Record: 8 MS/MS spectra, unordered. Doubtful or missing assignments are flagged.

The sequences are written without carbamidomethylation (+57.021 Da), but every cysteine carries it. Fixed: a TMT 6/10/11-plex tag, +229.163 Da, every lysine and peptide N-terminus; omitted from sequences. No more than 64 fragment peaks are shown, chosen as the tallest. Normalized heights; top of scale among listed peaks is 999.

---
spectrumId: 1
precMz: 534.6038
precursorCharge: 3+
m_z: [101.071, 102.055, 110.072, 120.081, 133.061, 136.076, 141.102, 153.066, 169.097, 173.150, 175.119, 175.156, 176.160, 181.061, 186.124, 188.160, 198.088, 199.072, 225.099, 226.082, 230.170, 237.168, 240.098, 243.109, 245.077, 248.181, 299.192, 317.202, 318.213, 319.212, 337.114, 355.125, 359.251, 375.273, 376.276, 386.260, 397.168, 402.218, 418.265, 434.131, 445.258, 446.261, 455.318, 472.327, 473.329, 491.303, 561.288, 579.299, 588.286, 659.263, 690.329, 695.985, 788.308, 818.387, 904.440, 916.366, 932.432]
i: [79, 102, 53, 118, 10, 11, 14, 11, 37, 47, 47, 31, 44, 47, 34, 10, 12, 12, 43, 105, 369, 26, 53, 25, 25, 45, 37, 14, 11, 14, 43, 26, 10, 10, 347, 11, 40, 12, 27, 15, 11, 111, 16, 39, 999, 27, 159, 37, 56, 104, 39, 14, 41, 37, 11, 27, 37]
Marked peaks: no ion series assigned
Leading candidate: unassigned
Precursor neutral mass: 1600.790 Da

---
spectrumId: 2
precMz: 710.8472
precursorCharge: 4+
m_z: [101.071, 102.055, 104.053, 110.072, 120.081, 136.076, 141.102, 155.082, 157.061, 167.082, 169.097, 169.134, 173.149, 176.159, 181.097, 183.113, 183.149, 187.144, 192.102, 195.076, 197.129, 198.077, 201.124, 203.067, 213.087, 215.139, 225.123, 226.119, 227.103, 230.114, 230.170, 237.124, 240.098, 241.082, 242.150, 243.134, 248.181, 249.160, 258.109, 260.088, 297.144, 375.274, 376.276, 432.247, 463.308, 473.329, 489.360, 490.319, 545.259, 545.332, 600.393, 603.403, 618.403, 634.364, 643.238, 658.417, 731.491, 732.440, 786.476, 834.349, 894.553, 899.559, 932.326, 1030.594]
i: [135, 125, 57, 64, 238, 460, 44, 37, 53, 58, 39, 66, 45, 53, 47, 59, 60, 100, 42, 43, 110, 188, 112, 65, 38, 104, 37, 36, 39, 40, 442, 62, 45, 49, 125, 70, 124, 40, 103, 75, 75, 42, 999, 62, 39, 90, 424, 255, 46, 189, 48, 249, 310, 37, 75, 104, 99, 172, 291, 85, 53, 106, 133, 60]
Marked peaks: no ion series assigned
Leading candidate: not identified
Precursor neutral mass: 2839.360 Da

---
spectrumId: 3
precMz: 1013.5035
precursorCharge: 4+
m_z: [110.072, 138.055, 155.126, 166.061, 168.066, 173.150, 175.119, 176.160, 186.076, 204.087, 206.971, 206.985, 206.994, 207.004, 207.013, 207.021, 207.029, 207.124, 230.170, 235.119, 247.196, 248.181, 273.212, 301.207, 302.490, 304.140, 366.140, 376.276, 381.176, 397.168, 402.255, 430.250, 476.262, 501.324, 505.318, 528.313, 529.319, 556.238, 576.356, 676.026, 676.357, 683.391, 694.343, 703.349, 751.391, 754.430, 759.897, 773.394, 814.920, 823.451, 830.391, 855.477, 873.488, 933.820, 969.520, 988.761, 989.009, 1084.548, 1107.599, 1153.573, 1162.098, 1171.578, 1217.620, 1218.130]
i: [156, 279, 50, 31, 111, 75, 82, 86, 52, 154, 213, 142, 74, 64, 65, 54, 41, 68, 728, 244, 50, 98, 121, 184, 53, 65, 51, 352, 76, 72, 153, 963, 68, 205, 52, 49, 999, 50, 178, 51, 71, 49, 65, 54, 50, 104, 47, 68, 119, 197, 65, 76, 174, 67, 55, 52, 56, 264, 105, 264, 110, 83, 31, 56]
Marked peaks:
376.276  y1
505.318  y2
576.356  y3
873.488  y6
1107.599  y8
823.451  y12^2+
676.026  y16^3+
1162.098  y19^2+
301.207  b1
430.250  b2
529.319  b3
683.391  b5
754.430  b6
855.477  b7
969.520  b9
1084.548  b10
1217.620  y20-NH3^2+
1153.573  b11-H3PO4
694.343  b13-H3PO4^2+
814.920  b15-H3PO4^2+
273.212  a1
402.255  a2
501.324  a3
207.124  int(PH-CO)
235.119  int(PH)
381.176  int(EPPG)
476.262  int(PHLQ)
110.072  imm H
230.170  whole tag
676.357  y16^3+ isotope
1218.130  y20-NH3^2+ isotope
Leading candidate: AEVPGATGGDS(ph)PHLQPAEPPGEPRREPHPAEAEK via the M+2 peak
Confidence in the match: 98%
Mods: phosphorylation on S11 | Matched intensity: 71% | Backbone bonds with an ion: 16 of 33 | Source protein: Myelin expression factor 2 (MYEF2, Q9P2K5) | Species: Homo sapiens | Precursor neutral mass: 4049.985 Da (M+2 peak)

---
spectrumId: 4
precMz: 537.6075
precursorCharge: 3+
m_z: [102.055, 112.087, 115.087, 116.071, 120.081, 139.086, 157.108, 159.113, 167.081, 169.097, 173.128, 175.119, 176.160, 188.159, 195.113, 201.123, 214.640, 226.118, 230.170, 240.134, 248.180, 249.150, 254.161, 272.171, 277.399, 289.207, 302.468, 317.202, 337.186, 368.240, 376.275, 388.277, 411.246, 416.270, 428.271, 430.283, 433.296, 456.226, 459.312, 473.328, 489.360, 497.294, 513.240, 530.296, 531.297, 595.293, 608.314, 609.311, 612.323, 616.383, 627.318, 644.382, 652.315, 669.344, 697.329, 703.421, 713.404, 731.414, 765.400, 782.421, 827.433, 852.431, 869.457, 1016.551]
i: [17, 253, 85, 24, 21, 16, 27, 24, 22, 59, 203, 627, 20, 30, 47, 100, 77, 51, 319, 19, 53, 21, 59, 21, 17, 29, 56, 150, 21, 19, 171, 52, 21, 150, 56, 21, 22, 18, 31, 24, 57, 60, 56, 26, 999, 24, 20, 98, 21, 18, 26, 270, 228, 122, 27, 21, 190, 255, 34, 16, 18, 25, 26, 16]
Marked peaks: no ion series assigned
Leading candidate: no reliable match
Precursor neutral mass: 1609.801 Da

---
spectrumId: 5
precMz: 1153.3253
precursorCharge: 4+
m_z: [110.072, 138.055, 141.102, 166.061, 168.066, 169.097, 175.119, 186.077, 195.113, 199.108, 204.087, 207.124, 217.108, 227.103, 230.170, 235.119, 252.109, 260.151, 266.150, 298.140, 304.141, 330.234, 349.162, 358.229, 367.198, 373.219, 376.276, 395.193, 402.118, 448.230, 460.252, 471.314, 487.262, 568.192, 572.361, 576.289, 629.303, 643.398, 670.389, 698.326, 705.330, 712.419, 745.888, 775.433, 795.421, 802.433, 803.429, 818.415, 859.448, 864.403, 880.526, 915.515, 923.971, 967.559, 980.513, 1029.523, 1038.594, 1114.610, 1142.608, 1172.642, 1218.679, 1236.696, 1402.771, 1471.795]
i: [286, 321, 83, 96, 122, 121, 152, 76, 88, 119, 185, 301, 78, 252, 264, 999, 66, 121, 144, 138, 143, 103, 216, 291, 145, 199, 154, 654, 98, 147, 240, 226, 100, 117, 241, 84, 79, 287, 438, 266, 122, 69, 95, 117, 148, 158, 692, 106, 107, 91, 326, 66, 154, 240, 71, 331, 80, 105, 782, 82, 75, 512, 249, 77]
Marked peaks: no ion series assigned
Leading candidate: unidentified
Precursor neutral mass: 4609.272 Da

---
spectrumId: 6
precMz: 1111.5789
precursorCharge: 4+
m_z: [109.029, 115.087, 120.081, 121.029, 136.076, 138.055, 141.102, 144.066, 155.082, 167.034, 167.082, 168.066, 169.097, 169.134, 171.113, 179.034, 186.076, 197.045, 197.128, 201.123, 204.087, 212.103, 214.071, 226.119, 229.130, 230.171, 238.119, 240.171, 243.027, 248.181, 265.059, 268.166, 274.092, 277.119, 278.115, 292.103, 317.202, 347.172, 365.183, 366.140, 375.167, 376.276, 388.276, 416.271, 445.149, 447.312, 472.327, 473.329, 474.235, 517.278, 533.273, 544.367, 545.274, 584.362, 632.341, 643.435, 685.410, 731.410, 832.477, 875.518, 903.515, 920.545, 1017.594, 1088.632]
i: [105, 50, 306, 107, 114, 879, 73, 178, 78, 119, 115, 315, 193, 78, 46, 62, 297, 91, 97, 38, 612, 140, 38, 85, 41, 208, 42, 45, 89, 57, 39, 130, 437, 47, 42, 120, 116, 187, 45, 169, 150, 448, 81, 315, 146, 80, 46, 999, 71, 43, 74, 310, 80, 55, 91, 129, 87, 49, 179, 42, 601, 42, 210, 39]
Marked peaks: no ion series assigned
Leading candidate: no peptide assigned
Precursor neutral mass: 4442.286 Da

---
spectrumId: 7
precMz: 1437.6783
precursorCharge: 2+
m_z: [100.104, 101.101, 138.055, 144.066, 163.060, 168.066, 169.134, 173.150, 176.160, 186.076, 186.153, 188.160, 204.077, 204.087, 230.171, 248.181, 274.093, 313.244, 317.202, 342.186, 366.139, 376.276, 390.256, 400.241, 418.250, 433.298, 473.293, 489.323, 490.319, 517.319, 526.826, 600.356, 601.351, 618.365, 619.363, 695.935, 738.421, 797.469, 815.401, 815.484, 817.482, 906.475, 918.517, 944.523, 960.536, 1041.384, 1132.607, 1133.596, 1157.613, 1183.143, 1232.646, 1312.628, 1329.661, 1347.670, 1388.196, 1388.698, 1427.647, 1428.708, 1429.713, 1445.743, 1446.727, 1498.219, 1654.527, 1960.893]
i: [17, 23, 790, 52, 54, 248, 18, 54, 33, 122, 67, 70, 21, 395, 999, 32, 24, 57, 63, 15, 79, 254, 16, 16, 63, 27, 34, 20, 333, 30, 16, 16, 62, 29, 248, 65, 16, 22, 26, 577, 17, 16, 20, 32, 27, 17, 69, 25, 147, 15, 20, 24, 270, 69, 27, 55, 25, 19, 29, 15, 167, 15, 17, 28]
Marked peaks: no ion series assigned
Leading candidate: no peptide assigned
Precursor neutral mass: 2873.342 Da

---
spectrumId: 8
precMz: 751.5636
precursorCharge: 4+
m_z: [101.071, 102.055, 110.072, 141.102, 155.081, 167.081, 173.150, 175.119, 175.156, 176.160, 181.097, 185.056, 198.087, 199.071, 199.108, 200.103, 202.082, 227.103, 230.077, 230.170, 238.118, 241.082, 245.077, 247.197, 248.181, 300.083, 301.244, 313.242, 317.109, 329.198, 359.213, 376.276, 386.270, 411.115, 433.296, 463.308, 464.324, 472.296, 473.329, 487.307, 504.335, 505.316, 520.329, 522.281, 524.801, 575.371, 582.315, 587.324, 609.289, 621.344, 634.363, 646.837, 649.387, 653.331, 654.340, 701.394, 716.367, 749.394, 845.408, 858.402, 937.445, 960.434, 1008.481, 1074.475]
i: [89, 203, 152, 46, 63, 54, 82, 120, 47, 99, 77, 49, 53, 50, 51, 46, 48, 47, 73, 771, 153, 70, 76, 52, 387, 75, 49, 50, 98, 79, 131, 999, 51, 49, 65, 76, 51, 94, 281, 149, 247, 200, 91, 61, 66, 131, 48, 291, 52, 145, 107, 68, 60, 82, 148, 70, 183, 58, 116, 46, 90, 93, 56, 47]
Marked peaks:
376.276  y1
504.335  y2
575.371  y3
524.801  y7^2+
582.315  y8^2+
646.837  y9^2+
359.213  b1
472.296  b2
587.324  b3
716.367  b4
845.408  b5
960.434  b6
1074.475  b7
487.307  y2-NH3
317.109  int(DNS)
101.071  imm Q
102.055  imm E
230.170  whole tag
Leading candidate: ELDEEDNSS(ph)S(ph)SEEDRESTAQK
Confidence in the match: 20%
Alternative assignments: ELDEEDNSSS(ph)S(ph)EEDRESTAQK, probability 15%; ELDEEDNS(ph)S(ph)SSEEDRESTAQK, probability 15%; ELDEEDNSS(ph)SS(ph)EEDRESTAQK, probability 15%; none of these, probability 35%
Precursor neutral mass: 3002.225 Da

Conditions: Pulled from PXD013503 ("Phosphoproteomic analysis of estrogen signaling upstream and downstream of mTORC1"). In terms of species, the sample is from Homo sapiens. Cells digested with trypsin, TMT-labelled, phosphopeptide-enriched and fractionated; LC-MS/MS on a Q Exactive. The peptides were measured on Q Exactive.